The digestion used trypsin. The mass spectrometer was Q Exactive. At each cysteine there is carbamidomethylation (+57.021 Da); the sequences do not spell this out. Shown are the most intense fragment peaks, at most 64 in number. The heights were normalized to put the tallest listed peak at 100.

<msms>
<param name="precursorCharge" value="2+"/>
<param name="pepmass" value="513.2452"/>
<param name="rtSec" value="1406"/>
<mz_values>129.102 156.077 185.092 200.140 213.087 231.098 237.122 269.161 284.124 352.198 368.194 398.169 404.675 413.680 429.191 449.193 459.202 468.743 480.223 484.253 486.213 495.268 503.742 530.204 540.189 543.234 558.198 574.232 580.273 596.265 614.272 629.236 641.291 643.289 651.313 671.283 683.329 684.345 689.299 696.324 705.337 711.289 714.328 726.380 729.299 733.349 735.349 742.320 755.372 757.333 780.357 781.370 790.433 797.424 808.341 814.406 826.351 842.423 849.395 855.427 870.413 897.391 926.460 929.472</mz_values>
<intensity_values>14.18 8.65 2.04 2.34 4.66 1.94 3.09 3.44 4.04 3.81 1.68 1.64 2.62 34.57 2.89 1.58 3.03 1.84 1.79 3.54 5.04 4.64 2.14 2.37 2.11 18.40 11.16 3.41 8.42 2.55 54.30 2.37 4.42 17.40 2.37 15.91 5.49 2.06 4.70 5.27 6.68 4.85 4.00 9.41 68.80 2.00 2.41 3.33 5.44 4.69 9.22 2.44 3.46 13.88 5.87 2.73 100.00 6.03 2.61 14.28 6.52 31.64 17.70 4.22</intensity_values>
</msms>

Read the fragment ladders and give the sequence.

The uncharged mass of the precursor at m/z 513.2452 (2+) is 1024.476 Da.

The y-ion series, read from the C-terminus, with a start of 19.018 (water plus a proton):
y1 156.077: +137.059 = H
y2 269.161: +113.084 = L/I
y3 429.191: +160.030 = C(+57.02)
y4 486.213: +57.022 = G
y5 543.234: +57.021 = G
y6 614.272: +71.038 = A
y7 729.299: +115.027 = D
y8 826.351: +97.052 = P
y9 897.391: +71.040 = A
Last y -> MH+ (whole peptide): 128.09 = K

b ions, from the N-terminus, starting at a proton (1.007):
b2 200.140: +199.133 = a gap consistent with A + K
b 757.333: +557.193 = an open gap
b 870.413: +113.080 = L/I
The last b ion falls 137.06 short of MH+ minus water, which corresponds to H

Match = KAPDAGGCLH, mass (calc.) = 1024.476 Da. Telling L from I takes more than these masses.

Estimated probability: 0.99
Fragment assignments:
- y8, 826.351
- y7, 729.299
- y6, 614.272
- y8 2+, 413.680
- y9, 897.391
- y5, 543.234
- internal PDAGGC, 558.198
- y1, 156.077
- b7-NH3, 580.273
- b9, 870.413
- a9, 842.423
- y8-H2O, 808.341
- y4, 486.213
- y7-H2O, 711.289
- b8, 757.333
- internal PD, 213.087
- internal APD, 284.124
- y2, 269.161
- y3, 429.191
- y8-H2O 2+, 404.675
- b2, 200.140
- internal PD-CO, 185.092
- internal PDAGG, 398.169